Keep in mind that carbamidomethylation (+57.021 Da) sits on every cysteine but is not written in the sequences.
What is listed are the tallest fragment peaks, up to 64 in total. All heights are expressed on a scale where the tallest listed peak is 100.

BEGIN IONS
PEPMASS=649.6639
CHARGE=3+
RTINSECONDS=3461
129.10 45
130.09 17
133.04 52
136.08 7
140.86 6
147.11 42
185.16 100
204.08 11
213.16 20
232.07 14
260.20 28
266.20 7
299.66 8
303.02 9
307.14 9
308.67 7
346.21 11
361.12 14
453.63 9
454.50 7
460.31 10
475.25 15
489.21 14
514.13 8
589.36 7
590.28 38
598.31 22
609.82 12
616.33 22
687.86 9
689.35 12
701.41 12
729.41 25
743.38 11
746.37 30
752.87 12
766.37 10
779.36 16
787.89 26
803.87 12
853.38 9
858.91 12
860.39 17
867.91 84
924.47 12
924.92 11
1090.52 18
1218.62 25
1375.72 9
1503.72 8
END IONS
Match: VICAEGVKEENEESILK
Assignment confidence: confident, 99%
Calculated mass: 1945.9667 Da; Bond coverage: 10 of 16; From protein: Zinc finger protein 724-like (LOC113497149, A0A7E5VVJ2); Residues: 71-87; Species: Trichoplusia ni; Neutral mass: 1945.970 Da
Annotation:
147.11  y1
260.20  y2
460.31  y4
589.36  y5
1090.52  y9
1218.62  y10
609.82  y10²⁺
687.86  y12²⁺
787.89  y14²⁺
867.91  y15²⁺
924.47  y16²⁺
213.16  b2
129.10  y1-H2O
130.09  y1-NH3
743.38  y13-H2O²⁺
858.91  y15-H2O²⁺
185.16  a2
204.08  int(CA-CO)
232.07  int(CA)
361.12  int(CAE)
133.04  C(cam) immonium

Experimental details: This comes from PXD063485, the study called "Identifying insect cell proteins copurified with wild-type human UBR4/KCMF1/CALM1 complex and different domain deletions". Sampled organism(s): Trichoplusia ni. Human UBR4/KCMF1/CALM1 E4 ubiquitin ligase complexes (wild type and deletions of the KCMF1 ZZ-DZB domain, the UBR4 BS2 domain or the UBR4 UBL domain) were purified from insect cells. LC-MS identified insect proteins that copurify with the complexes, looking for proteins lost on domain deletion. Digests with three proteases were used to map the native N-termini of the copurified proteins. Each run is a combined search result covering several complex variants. Sample details: strain: High Five cells; material: purified recombinant human UBR4/KCMF1/CALM1 complex with copurified insect proteins; extract: HisTrap affinity and size-exclusion purification. Protease: trypsin. The instrument in this experiment was Orbitrap Exploris 480; ions were fragmented by HCD.